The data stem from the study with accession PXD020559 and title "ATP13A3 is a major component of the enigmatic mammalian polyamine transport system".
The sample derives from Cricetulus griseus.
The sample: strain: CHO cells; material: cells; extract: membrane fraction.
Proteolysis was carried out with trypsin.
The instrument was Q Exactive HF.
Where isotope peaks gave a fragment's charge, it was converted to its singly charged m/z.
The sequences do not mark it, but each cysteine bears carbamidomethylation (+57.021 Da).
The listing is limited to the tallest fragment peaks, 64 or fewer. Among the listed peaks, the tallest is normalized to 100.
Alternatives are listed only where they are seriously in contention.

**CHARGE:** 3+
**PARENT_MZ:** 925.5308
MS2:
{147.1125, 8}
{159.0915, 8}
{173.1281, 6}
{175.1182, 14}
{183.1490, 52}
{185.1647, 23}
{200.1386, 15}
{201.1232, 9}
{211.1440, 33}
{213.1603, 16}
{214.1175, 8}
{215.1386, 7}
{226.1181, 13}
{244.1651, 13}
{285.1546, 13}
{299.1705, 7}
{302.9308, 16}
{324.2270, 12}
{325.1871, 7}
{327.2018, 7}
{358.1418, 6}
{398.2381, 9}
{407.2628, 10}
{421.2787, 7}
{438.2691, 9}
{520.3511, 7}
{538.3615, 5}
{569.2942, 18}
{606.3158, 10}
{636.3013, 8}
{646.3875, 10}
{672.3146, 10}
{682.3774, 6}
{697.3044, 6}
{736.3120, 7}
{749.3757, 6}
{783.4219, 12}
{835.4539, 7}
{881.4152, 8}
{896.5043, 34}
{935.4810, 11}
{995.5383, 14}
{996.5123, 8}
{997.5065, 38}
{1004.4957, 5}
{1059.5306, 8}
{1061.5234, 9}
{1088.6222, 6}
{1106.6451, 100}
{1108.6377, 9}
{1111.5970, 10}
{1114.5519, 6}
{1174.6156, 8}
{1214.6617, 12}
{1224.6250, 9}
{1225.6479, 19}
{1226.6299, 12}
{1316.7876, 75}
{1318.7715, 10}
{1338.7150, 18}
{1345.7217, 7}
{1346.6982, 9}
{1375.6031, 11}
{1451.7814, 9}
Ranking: {"SKGVIVNISSATGMLPIPLLTIYSATK": 0.90}
Mods: none
Molecular formula: C126H216N30O37S
Theoretical neutral mass: 2773.5663 Da
Error: +1.5 ppm
Protein match: Very-long-chain 3-oxoacyl-CoA reductase (Hsd17b12, G3HWX8)
Ions assigned: y10 = 1106.6451 | y12 = 1316.7876 | y8 = 896.5043 | y5 = 569.2942 | y5(2+) = 285.1546 | int(LPI) = 324.2270 | y7 = 783.4219 | b13 = 1214.6617 | y1 = 147.1125 | b14 = 1345.7217 | int(IVN) = 327.2018 | int(LPIP) = 421.2787 | y6 = 682.3774 | y10-H2O = 1088.6222 | int(PLLTI) = 538.3615